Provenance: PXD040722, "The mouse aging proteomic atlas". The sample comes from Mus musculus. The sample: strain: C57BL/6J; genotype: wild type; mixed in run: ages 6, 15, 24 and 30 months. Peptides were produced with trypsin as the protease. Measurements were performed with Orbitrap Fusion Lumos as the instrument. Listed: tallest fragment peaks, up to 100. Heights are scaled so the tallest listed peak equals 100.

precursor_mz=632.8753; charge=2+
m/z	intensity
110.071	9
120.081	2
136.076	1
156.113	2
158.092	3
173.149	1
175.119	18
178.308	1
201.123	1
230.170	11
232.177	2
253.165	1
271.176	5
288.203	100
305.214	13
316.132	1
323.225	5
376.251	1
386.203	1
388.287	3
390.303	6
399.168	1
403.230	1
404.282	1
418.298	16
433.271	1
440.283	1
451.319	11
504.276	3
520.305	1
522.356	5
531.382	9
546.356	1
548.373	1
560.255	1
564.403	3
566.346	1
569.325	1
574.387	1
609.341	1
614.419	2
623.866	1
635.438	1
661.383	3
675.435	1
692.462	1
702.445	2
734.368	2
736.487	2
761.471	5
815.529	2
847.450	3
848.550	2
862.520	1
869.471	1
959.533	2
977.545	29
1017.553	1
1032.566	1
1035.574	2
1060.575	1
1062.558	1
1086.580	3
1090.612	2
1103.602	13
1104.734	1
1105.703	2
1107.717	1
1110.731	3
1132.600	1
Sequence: [TMTpro]-LLTETDIR (prob. 0.99)
PTMs: a TMTpro tag on the N-terminus; Formula: C49[13C]7H98N12[15N]2O18; Calculated mass: 1263.7359 Da; Precursor mass error: +0.1 ppm; Matched intensity: 64%; Bond coverage: 6 of 7; Taxon: Mus musculus; Measured neutral mass: 1263.736 Da; Order not fixed by the main ion series: T3-E4
Assigned peaks: [(158.09, "y1-NH3"), (175.12, "y1"), (271.18, "y2-NH3"), (288.20, "y2"), (305.21, "whole tag"), (386.20, "y3-NH3"), (390.30, "a1"), (403.23, "y3"), (418.30, "b1"), (504.28, "y4"), (531.38, "b2"), (614.42, "b3-H2O"), (623.87, "prec-H2O++"), (734.37, "y6"), (761.47, "b4"), (847.45, "y7"), (862.52, "b5"), (959.53, "b6-H2O"), (977.55, "b6")]